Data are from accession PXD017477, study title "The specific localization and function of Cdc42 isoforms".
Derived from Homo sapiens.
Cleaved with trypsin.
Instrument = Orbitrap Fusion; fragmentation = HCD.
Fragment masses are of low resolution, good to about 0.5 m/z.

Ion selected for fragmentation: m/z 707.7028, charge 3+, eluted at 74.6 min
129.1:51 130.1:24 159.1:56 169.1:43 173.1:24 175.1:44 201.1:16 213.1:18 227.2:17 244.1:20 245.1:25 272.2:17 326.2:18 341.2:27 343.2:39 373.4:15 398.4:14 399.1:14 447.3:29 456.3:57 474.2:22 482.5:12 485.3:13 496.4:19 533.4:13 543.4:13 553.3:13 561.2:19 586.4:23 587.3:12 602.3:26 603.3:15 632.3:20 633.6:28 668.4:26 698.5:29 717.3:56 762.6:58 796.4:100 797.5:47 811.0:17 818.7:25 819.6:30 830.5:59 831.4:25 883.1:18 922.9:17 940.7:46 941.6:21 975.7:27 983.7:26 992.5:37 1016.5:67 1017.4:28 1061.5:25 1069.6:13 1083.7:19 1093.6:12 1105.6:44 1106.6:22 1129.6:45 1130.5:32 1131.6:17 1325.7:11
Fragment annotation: y1 +R (175.1), y3 +PA (343.2), y4 +M (474.2), y5 +Q (602.3), y6 +D (717.3), y7 +L (830.5), y8 +W (1016.5), y9 +L (1129.6), y11 +PV (1325.7), b3 +RIA (341.2), b4 +D (456.3), b6 +PD (668.4), b7 +Q (796.4), b8^2 +P (447.3), b9 +V (992.5), b10 +L (1105.6), y3-NH3 (326.2), a1 (129.1), b5 or b10^2 (553.3), imm(W) (159.1), b7 M+1 (797.5), y7 M+1 (831.4), y8 M+1 (1017.4), b10 M+1 (1106.6), y9 M+1 (1130.5)
Peptide matches:
  RIADPDQPVLWLDQMPAR, 99%
Explained intensity: 54%
Bond coverage: 13 of 17
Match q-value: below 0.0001
Protein match: Tetratricopeptide repeat protein 13 (TTC13, Q8NBP0)
Position in protein: 574-591
Residues whose order the peaks leave open: R1-A3, P5-D6, P16-A17